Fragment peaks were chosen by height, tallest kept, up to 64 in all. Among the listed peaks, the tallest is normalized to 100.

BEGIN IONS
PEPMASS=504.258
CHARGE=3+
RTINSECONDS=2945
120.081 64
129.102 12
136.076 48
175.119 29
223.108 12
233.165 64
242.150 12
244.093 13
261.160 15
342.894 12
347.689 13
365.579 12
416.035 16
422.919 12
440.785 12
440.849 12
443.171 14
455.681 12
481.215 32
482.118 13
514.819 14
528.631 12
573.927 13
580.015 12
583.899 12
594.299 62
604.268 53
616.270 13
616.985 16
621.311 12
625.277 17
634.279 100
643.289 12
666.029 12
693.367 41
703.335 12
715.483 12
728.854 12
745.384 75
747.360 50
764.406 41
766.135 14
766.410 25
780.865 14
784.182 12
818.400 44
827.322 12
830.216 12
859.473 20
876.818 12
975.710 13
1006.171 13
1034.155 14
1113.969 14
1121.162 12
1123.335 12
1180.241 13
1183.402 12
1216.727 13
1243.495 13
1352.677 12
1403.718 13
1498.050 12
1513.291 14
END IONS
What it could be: {"SHQGAIVAIENSER": "90%"}
Modifications: none; Chemical formula: C62H103N21O23; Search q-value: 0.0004; Source protein: GMP synthase [glutamine-hydrolyzing] (CHLRE_02g092900v5, Q84UB2); Species: Chlamydomonas reinhardtii; Measured neutral mass: 1509.752 Da
Marked peaks:
175.119 → y1
242.150 → internal GAI
481.215 → b5
594.299 → b6
616.270 → y5-H2O
634.279 → y5
693.367 → b7
747.360 → y6
764.406 → b8
818.400 → y7
859.473 → b9-H2O

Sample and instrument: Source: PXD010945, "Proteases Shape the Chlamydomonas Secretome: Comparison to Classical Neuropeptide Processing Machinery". Species sampled: Chlamydomonas reinhardtii. Sample conditions: material: soluble secretome of mating gametes; extract: SDS-PAGE gel slice, tryptic digest. Cleaved with trypsin. The mass spectrometer used for acquisition was Orbitrap Fusion.